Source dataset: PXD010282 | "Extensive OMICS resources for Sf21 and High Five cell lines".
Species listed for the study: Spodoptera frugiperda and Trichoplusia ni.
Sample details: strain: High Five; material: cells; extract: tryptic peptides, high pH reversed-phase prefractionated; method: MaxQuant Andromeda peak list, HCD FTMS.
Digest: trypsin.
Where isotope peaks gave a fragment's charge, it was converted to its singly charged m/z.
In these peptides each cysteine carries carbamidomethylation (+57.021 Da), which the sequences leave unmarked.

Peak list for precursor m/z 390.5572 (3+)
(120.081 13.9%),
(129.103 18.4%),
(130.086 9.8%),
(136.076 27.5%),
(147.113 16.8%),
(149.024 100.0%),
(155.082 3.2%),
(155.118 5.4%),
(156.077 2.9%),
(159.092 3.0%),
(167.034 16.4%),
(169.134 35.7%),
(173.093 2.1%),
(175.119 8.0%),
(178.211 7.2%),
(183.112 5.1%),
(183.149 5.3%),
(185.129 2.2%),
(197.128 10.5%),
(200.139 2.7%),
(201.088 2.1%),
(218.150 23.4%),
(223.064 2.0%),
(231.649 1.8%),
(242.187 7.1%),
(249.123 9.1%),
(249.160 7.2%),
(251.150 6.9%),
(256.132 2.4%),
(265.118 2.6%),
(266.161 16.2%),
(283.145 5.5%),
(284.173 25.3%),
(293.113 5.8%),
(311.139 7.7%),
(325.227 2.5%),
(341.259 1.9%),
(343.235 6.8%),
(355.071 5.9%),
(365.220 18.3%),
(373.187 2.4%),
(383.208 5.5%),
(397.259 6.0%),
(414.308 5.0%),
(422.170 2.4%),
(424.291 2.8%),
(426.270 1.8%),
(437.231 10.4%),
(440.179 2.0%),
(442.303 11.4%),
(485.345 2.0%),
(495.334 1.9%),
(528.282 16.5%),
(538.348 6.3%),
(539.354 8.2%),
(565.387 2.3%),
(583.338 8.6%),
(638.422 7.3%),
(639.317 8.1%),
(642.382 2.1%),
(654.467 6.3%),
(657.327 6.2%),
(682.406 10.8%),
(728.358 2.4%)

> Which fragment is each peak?
147.113 is y1 +K; 218.150 is y2 +A; 365.220 is y3 +F; 183.112 is y3++; 528.282 is y4 +Y; 657.327 is y5 +E; 728.358 is y6 +A; 242.187 is b2 +KL; 343.235 is b3 +T; 442.303 is b4 +V; 642.382 is b6 +AE; 129.103 is y1-H2O; 130.086 is y1-NH3; 200.139 is y2-H2O; 256.132 is y4-NH3++; 639.317 is y5-H2O; 325.227 is b3-H2O; 424.291 is b4-H2O; 495.334 is b5-H2O; 414.308 is a4; 422.170 is internal EYF-H2O; 440.179 is internal EYF; 120.081 is F immonium; 136.076 is Y immonium

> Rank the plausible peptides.
KLTVAEYFAK [99%]

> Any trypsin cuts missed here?
After K1; 1 in total.